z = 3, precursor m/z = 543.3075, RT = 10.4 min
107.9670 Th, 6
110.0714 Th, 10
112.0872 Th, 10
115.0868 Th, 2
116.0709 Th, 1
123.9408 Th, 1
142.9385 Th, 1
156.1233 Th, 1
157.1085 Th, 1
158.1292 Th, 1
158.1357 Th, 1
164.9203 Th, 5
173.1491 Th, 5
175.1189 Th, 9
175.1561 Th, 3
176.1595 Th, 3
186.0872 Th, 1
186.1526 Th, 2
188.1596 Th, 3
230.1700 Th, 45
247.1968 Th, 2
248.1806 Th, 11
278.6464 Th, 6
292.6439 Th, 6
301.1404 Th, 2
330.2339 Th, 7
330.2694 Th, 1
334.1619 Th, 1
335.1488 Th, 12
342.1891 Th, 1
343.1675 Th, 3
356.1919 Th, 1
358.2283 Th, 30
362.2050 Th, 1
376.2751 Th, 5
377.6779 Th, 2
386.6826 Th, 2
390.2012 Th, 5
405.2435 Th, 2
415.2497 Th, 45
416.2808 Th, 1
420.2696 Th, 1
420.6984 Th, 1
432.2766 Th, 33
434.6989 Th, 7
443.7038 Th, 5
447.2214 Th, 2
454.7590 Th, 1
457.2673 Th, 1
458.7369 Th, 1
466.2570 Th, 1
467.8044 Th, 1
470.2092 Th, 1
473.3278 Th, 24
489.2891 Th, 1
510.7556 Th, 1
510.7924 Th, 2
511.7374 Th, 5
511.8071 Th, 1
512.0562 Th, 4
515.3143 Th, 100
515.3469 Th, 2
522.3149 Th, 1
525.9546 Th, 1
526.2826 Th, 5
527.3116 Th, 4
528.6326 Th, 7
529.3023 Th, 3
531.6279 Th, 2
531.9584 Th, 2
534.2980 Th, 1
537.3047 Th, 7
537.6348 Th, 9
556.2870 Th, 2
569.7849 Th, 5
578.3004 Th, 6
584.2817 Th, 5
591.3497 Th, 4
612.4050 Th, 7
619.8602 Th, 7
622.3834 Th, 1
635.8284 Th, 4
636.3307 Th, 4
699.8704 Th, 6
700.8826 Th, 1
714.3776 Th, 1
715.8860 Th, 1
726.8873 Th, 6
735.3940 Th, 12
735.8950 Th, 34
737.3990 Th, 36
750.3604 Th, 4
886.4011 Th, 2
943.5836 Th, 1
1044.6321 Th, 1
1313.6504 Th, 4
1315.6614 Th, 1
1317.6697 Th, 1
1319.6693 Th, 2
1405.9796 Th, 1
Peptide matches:
- [TMT6plex]-C[Carbamidomethyl]GHTSNIRPK[TMT6plex]: 0.99
Mods: a TMT 6/10/11-plex tag on the N-terminus, carbamidomethylation on C1 and a TMT 6/10/11-plex tag on K10
Theoretical neutral mass: 1626.9030 Da
Precursor mass error: -1.4 ppm
Intensity explained: 28%
Bond coverage: 8 of 9
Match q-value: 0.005
Observed mass: 1626.901 Da
Order not shown by the fragments: I7-R8
Ion assignments:
ion	m/z
y1	376.2751
y2	473.3278
y6	943.5836
y7	1044.6321
y8^2	591.3497
y9^2	619.8602
b1	390.2012
b2	447.2214
b3	584.2817
b3^2	292.6439
b4^2	343.1675
b5^2	386.6826
b6	886.4011
b6^2	443.7038
b8^2	578.3004
y3-NH3	612.4050
y5-NH3^2	420.2696
b4-H2O^2	334.1619
b5-H2O^2	377.6779
b6-H2O^2	434.6989
b8-NH3^2	569.7849
a1	362.2050
a3	556.2870
parent-H2O^3	537.3047
parent-NH3^3	537.6348
immonium H	110.0714
immonium R-NH3	112.0872
tag ion	230.1700

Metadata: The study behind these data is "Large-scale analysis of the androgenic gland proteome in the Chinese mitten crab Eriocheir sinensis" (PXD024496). This one is from Eriocheir sinensis. Androgenic glands ground in liquid nitrogen, sonicated in lysis buffer, proteins digested; peptides likely fractionated and analysed by LC-MS/MS on a Q Exactive HF. Sample conditions: material: androgenic gland. Digest: trypsin. Fragment spectra were generated by HCD and measured on Q Exactive HF.